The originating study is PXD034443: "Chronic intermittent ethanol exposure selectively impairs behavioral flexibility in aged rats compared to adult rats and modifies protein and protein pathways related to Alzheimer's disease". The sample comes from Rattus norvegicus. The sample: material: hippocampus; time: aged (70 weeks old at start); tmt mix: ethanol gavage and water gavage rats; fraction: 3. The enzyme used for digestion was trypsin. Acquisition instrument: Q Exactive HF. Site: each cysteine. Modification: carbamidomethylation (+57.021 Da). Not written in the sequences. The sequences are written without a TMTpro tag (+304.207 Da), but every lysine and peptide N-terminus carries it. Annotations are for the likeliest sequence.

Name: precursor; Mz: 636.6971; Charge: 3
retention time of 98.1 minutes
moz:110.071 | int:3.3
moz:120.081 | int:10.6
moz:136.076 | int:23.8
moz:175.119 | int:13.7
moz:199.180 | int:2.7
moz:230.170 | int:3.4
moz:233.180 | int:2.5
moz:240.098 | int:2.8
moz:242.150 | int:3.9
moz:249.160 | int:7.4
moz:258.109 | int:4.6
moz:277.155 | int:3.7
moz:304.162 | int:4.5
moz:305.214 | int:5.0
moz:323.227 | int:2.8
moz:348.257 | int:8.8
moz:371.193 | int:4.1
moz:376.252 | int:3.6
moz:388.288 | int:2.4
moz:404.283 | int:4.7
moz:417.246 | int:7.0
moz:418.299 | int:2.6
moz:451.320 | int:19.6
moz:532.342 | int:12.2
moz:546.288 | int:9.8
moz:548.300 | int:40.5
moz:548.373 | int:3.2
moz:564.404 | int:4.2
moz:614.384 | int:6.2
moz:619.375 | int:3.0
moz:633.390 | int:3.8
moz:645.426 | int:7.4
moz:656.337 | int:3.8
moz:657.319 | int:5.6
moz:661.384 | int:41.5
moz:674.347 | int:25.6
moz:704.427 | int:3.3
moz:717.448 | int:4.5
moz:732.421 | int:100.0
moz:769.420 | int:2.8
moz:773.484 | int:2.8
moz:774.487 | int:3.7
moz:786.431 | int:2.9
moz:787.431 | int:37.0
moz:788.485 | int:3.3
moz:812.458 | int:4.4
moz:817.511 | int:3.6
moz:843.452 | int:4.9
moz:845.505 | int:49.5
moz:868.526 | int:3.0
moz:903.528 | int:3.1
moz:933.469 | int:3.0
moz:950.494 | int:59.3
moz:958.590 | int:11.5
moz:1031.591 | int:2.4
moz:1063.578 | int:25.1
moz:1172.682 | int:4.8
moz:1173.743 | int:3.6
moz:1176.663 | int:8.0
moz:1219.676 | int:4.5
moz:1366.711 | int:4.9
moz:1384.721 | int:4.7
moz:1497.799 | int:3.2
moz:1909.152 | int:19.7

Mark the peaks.
136.076 [imm. Y] | 175.119 [y(1)] | 240.098 [int(QE-H2O)] | 242.150 [int(LQ)] | 249.160 [int(LY-CO)] | 258.109 [int(QE)] | 277.155 [int(LY)] | 304.162 [y(2)] | 305.214 [cleaved tag] | 348.257 [a(1)] | 371.193 [int(LQE)] | 376.252 [b(1)] | 417.246 [y(3)] | 546.288 [y(4)] | 548.300 [b(3)] | 633.390 [a(4)] | 656.337 [y(5)-H2O] | 657.319 [y(5)-NH3] | 661.384 [b(4)] | 674.347 [y(5)] | 704.427 [a(5)] | 732.421 [b(5)] | 769.420 [y(6)-H2O] | 787.431 [y(6)] | 817.511 [a(6)] | 845.505 [b(6)] | 933.469 [y(7)-NH3] | 950.494 [y(7)] | 958.590 [b(7)] | 1063.578 [y(8)] | 1176.663 [y(9)]

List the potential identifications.
AGDIALLYLQEIER, 99%

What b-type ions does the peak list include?
b1, b3, b4, b5, b6 and b7.

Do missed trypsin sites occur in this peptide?
Missed cleavages: none.

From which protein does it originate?
Tetratricopeptide repeat protein 7B (Ttc7b, A0A8I6A7F1), residues 179 to 192.

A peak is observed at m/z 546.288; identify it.
m/z 546.288 is labelled y(4), which refers to the last 4 residues (EIER), charge 1+.